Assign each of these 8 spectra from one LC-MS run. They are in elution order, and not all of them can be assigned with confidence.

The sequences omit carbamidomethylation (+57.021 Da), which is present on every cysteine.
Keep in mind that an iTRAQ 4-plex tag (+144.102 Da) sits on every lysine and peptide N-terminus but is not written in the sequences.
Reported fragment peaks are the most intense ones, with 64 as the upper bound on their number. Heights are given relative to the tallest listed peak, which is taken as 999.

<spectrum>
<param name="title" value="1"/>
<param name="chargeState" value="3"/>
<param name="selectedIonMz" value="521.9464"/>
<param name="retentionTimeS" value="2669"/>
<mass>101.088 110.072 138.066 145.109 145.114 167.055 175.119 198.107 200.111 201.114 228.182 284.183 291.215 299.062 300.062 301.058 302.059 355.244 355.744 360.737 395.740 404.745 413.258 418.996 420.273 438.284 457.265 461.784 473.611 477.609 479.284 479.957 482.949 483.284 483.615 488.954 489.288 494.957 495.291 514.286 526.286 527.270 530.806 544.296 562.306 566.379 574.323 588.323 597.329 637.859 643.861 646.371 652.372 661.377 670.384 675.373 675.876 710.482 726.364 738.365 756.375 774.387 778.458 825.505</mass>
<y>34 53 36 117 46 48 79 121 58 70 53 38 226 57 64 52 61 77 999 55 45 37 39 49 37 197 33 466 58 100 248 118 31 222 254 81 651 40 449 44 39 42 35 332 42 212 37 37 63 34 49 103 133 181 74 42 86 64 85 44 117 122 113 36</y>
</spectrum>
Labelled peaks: y(3)^2 355.744 | p-H3PO4^3 489.288 | y(5)^2 461.784 | b(4)-H3PO4 544.296 | y(1) 291.215 | y(2) 438.284 | intact tag 145.109 | b(6)-H3PO4 756.375 | y(3) 710.482 | y(4)^2 413.258 | b(8)-H3PO4^2 588.323 | y(4)-NH3^2 404.745 | y(2)-H2O 420.273 | y(4) 825.505 | b(3)-H2O 457.265
Peptide matches: {"RSSS[Phospho]PDKFK": 0.70, "RS[Phospho]SSPDKFK": 0.15, "RSS[Phospho]SPDKFK": 0.15}
Same sequence; the site is what is uncertain.

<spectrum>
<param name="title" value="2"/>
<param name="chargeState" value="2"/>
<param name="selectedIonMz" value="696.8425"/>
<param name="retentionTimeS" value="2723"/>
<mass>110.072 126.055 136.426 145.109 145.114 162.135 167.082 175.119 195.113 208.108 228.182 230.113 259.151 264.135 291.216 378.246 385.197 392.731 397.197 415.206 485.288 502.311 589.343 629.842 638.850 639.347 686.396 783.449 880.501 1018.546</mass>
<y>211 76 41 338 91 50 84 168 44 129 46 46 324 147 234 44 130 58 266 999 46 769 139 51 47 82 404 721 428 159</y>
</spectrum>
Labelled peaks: b(3)-H3PO4 415.206 | y(3) 502.311 | y(6) 783.449 | y(7) 880.501 | y(5) 686.396 | intact tag 145.109 | b(1) 259.151 | y(1) 291.216 | y(4) 589.343 | y(3)-NH3 485.288 | internal-PP 195.113
Peptide matches: {"NSS[Phospho]PPPSPNK": 0.90, "NS[Phospho]SPPPSPNK": 0.10}
Same sequence; the site is what is uncertain.

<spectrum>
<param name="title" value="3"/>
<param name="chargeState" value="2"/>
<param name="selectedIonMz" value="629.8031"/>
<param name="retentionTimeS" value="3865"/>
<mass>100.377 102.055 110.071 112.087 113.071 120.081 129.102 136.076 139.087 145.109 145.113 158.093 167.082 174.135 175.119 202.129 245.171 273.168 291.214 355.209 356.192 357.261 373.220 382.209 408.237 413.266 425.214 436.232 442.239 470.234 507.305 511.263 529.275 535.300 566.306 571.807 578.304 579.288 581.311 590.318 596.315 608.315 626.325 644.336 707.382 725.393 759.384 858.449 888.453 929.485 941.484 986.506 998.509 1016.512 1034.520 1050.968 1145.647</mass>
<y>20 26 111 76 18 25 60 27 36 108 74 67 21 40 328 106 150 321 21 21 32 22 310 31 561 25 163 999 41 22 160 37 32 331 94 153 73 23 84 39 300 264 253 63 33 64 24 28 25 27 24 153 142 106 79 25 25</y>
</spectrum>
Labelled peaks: b(3) 436.232 | a(3) 408.237 | b(4) 535.300 | y(1) 175.119 | b(2) 273.168 | y(3) 373.220 | y(6)-H3PO4 626.325 | a(4) 507.305 | b(9)-H3PO4 986.506 | a(2) 245.171 | intact tag 145.109 | b(1) 202.129 | immonium R-NH3 112.087 | y(1)-NH3 158.093 | y(7)-H3PO4 725.393 | y(4)-H3PO4 442.239 | a(1) 174.135 | y(5)-H3PO4 529.275 | y(3)-NH3 356.192 | immonium Y 136.076 | y(8)-H3PO4 888.453 | y(3)-H2O 355.209
Peptide matches: {"GAYVPSS[Phospho]PTR": 0.95}

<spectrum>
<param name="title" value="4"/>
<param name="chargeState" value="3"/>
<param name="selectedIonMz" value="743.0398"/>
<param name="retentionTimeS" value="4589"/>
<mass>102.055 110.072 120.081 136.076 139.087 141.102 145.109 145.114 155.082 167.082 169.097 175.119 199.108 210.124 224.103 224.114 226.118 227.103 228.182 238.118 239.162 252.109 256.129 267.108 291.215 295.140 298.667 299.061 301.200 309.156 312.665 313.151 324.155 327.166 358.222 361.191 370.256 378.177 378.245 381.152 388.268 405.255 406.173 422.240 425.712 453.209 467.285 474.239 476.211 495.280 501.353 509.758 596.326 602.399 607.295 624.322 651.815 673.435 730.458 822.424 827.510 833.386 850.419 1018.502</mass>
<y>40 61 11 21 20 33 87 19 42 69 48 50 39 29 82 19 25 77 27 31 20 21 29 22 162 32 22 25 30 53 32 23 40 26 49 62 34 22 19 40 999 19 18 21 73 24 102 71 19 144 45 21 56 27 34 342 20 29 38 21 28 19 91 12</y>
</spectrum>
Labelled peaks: y(2) 388.268 | b(4) 624.322 | y(1) 291.215 | b(3) 495.280 | a(3) 467.285 | b(6) 850.419 | intact tag 145.109 | internal-EP 227.103 | b(6)^2 425.712 | b(7)^2 474.239 | b(5)^2 361.191 | immonium H 110.072 | a(4) 596.326 | b(2) 358.222 | internal-PA 169.097 | y(3) 501.353 | internal-PG 155.082 | immonium E 102.055 | internal-PEP 324.155 | internal-NHE 381.152 | internal-EP-CO 199.108 | y(6) 730.458 | y(2)-H2O 370.256 | b(4)-NH3 607.295 | internal-PA-CO 141.102 | b(4)^2 312.665 | internal-PAS-H2O 238.118 | internal-PAS 256.129 | y(5) 673.435 | y(7) 827.510 | y(4) 602.399 | internal-PGAT 327.166 | internal-PGA 226.118 | internal-PASG 313.151 | internal-HE 267.108 | a(6) 822.424 | b(8)^2 509.758 | internal-NH 252.109 | b(12)-H3PO4^2 651.815 | internal-NH-CO 224.114 | y(7)-H2O^2 405.255 | b(6)-NH3 833.386 | b(8) 1018.502
Peptide matches: {"VNHEPEPASGAS[Phospho]PGATIPK": 0.85, "VNHEPEPAS[Phospho]GASPGATIPK": 0.15}
Same sequence; the site is what is uncertain.

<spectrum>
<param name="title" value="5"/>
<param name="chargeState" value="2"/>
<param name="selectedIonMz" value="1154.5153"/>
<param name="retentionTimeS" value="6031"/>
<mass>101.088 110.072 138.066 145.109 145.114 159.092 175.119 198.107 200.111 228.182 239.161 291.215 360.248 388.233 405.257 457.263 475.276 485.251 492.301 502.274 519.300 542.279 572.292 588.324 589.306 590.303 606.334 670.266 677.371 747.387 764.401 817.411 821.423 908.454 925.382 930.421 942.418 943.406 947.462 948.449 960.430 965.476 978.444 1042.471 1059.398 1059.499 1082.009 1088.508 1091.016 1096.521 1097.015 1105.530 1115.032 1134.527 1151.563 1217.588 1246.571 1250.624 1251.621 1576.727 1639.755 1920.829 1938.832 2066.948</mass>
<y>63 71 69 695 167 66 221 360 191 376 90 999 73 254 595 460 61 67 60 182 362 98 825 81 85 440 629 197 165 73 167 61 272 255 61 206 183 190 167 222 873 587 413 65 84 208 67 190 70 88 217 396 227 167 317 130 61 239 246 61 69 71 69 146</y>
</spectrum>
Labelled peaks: y(1) 291.215 | b(7)-H3PO4 960.430 | b(4)-H2O 572.292 | intact tag 145.109 | y(4) 606.334 | y(2) 405.257 | y(9) 965.476 | b(3)-H2O 457.263 | b(4) 590.303 | p-H3PO4^2 1105.530 | y(3) 519.300 | y(10) 1151.563 | y(7) 821.423 | y(8) 908.454 | y(2)-NH3 388.233 | y(11) iso1 1251.621 | y(11) 1250.624 | y(9)-NH3 948.449 | b(8)-H3PO4 1059.499 | y(3)-NH3 502.274 | y(10)-NH3 1134.527 | y(9)-H2O 947.462 | y(6) 764.401 | y(5) 677.371 | y(4)-NH3 589.306 | y(4)-H2O 588.324 | a(2) 360.248 | immonium W 159.092 | b(3) 475.276
Peptide matches: {"RSSDS[Phospho]WDVWGSGSASNNK": 0.60, "RSS[Phospho]DSWDVWGSGSASNNK": 0.25, "RS[Phospho]SDSWDVWGSGSASNNK": 0.10}
Same sequence; the site is what is uncertain.

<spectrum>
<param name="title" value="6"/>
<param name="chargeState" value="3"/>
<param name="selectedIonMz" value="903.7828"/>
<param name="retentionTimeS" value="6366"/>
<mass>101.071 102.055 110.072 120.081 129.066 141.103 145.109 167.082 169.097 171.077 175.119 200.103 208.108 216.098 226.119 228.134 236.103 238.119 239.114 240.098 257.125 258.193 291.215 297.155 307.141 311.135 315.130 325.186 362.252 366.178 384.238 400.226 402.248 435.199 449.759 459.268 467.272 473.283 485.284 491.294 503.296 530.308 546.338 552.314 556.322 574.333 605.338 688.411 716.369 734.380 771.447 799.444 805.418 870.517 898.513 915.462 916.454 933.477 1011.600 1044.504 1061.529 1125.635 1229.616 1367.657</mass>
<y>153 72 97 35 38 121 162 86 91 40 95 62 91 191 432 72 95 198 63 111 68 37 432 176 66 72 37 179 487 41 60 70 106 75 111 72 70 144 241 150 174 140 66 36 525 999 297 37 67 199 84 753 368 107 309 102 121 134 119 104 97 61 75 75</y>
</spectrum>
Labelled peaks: b(5) 574.333 | b(7) 799.444 | b(5)-H2O 556.322 | y(2) 362.252 | internal-PQ 226.119 | y(1) 291.215 | y(6) 805.418 | b(8) 898.513 | y(4) 605.338 | b(4)-H2O 485.284 | y(5) 734.380 | internal-NT 216.098 | internal-PQV 325.186 | internal-APQ 297.155 | b(4) 503.296 | intact tag 145.109 | immonium Q 101.071 | y(3) 491.294 | y(3)-H2O 473.283 | y(7) 933.477 | internal-AP-CO 141.103 | y(7)-NH3 916.454 | b(9) 1011.600 | a(8) 870.517 | b(3) 402.248 | y(8)-NH3 1044.504 | y(7)-H2O 915.462 | y(8) 1061.529 | internal-AP 169.097 | a(7) 771.447 | y(10) 1229.616 | immonium E 102.055 | internal-QV 228.134 | internal-QQ 257.125 | y(5)-H2O 716.369 | a(5) 546.338 | internal-AQ 200.103 | b(10) 1125.635 | b(3)-H2O 384.238 | internal-AEN 315.130 | b(1) 258.193 | internal-PQVLN 552.314
Peptide matches: {"LGSTAPQVLNTSS[Phospho]PAQQAENEAK": 0.70, "LGSTAPQVLNTS[Phospho]SPAQQAENEAK": 0.15, "LGSTAPQVLNT[Phospho]SSPAQQAENEAK": 0.10}
Same sequence; the site is what is uncertain.

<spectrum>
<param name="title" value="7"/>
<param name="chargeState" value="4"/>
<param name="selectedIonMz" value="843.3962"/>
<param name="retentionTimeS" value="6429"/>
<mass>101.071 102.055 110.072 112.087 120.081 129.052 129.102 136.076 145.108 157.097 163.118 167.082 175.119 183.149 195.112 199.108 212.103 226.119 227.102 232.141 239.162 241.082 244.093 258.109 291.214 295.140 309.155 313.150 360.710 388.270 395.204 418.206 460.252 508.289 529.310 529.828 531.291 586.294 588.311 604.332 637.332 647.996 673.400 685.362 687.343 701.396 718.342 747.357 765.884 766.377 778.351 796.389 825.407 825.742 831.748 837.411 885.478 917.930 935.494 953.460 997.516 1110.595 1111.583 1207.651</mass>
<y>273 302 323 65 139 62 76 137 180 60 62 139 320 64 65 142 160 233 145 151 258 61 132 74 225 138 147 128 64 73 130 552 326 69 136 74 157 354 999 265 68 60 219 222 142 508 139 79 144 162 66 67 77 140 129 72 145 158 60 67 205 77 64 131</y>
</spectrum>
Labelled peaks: y(6)-H3PO4 586.294 | y(4) 460.252 | y(1) 175.119 | immonium E 102.055 | immonium Q 101.071 | y(7)-H3PO4 685.362 | intact tag 145.108 | b(5) 766.377 | b(15)^2 917.930 | b(1) 232.141 | y(9)-H3PO4 885.478 | b(11)^2 718.342 | internal-PQS-H2O 295.140 | immonium Y 136.076 | b(2) 395.204 | internal-PQS 313.150 | y(11)-H3PO4 1110.595 | b(6) 837.411 | b(3) 508.289 | b(4) 637.332 | b(13)^2 796.389 | b(16)^2 953.460 | immonium R-NH3 112.087
Peptide matches: {"SYLEEAPERSEGVQDAQEPQSLVGS[Phospho]PSTR": 0.98}

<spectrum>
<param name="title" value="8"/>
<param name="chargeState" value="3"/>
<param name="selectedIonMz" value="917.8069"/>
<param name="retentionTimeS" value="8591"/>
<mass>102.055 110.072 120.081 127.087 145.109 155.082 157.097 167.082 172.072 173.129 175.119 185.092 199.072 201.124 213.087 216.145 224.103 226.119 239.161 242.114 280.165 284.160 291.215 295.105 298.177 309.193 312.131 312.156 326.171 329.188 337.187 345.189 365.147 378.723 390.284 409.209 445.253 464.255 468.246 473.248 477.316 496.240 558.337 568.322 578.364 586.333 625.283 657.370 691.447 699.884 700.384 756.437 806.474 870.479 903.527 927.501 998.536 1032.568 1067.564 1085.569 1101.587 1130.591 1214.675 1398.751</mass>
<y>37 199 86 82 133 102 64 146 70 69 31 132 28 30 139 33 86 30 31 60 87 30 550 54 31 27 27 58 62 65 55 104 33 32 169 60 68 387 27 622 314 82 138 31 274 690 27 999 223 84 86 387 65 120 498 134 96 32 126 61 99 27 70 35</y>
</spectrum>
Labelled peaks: b(5) 657.370 | b(4) 586.333 | b(3) 473.248 | y(1) 291.215 | y(7) 903.527 | b(6) 756.437 | y(3) 477.316 | y(4) 578.364 | y(5) 691.447 | y(2) 390.284 | internal-PS-H2O 167.082 | internal-PD 213.087 | a(4) 558.337 | b(8) 927.501 | intact tag 145.109 | internal-PS 185.092 | b(10)-H2O 1067.564 | b(7) 870.479 | b(2) 345.189 | internal-GP 155.082 | y(9)-H3PO4 1101.587 | b(9) 998.536 | internal-PSI-H2O 280.165 | internal-GPS-H2O 224.103 | y(12)-H3PO4^2 iso1 700.384 | y(12)-H3PO4^2 699.884 | internal-GP-CO 127.087 | internal-NG 172.072 | y(10)-H3PO4 1214.675 | internal-SL-CO 173.129 | a(3) 445.253 | y(6) 806.474 | internal-PS-CO 157.097 | internal-PDL 326.171 | b(10) 1085.569 | internal-GPS 242.114 | immonium E 102.055 | y(12)-H3PO4 1398.751 | b(1) 216.145 | y(8) 1032.568 | y(3)^2 239.161 | internal-PSI 298.177 | b(4)-H2O 568.322 | internal-SL 201.124
Peptide matches: {"AEQLAVNGASLGPSIS[Phospho]EPDLTSVK": 0.95, "AEQLAVNGASLGPS[Phospho]ISEPDLTSVK": 0.05}
Same sequence; the site is what is uncertain.

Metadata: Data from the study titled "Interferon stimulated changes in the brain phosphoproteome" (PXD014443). The biological source of the sample is Mus musculus. Sample conditions: material: primary astrocytes; extract: singly phosphorylated peptides; fraction: 2. For digestion, trypsin was used. Measured on Q Exactive.